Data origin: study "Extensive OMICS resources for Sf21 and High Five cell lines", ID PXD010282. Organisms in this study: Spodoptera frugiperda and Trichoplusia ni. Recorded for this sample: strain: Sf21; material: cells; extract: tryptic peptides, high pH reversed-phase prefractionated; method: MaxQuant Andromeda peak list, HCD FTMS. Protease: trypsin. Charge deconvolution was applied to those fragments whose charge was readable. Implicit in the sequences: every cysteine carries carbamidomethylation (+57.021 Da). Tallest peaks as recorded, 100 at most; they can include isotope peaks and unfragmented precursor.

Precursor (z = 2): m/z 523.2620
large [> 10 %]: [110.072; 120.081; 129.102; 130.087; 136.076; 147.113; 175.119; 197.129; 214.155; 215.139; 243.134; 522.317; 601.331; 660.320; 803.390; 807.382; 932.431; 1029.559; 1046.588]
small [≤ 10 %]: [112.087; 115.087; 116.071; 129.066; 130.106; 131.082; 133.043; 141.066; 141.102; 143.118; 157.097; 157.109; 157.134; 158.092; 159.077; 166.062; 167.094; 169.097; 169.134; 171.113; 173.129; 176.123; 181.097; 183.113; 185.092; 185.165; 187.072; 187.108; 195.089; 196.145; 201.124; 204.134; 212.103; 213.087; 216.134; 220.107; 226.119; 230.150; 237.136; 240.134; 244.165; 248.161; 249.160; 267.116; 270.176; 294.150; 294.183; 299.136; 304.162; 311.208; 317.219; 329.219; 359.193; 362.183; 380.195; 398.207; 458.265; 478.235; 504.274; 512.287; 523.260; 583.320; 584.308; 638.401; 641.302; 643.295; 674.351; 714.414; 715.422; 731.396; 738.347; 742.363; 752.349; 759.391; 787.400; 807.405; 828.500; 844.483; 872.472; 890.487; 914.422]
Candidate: IESDPTIDR
Confidence in the match: uncertain, 60%
Lower-ranked matches: IESDPSIER (outside chance, 25%)
Ions assigned for the first candidate: 112.087 -> R-17 immonium, 157.109 -> y_1-18, 158.092 -> y_1-17, 175.119 -> y_1, 176.123 -> y_1 13C, 215.139 -> a_2, 243.134 -> b_2, 504.274 -> y_4, 523.260 -> precursor^2+, 583.320 -> y_5-18, 584.308 -> y_5-17, 601.331 -> y_5, 643.295 -> b_6, 803.390 -> y_7, 914.422 -> y_8-18, 932.431 -> y_8